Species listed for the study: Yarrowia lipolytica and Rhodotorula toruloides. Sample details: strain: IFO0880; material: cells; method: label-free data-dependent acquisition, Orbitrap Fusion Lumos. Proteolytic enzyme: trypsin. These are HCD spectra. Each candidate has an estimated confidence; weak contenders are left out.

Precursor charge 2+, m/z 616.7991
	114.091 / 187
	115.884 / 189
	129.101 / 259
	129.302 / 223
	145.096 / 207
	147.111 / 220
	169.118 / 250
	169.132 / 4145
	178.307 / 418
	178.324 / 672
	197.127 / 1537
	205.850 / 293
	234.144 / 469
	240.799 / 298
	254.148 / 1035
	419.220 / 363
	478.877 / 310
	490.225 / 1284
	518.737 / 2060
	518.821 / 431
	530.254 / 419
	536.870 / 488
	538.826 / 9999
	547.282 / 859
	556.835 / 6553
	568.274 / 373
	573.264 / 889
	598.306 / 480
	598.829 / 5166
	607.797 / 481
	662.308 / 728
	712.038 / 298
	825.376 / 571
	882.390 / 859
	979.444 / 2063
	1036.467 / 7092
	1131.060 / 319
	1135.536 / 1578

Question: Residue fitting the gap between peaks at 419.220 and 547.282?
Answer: The peaks are 128.062 apart, matching glutamine (Q) with residue mass 128.059.

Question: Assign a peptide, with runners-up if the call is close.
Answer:
1. PVGPGYDQGQSK (confidence 99%)

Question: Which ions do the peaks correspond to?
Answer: 147.111 is y1, 234.144 is y2, 419.220 is y4, 547.282 is y5, 662.308 is y6, 825.376 is y7, 882.390 is y8, 979.444 is y9, 490.225 is y9++, 1036.467 is y10, 518.737 is y10++, 1135.536 is y11, 568.274 is y11++, 197.127 is b2, 254.148 is b3, 129.101 is y1-H2O, 530.254 is y5-NH3, 169.132 is a2, 607.797 is precursor-H2O++

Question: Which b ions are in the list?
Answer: b2 and b3.

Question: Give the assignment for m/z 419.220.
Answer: The signal at m/z 419.220 is annotated y4: the last 4 residues (GQSK), charge 1+.

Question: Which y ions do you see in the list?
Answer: y1, y2, y4, y5, y6, y7, y8, y9, y10 and y11.

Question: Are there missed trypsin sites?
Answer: No, none.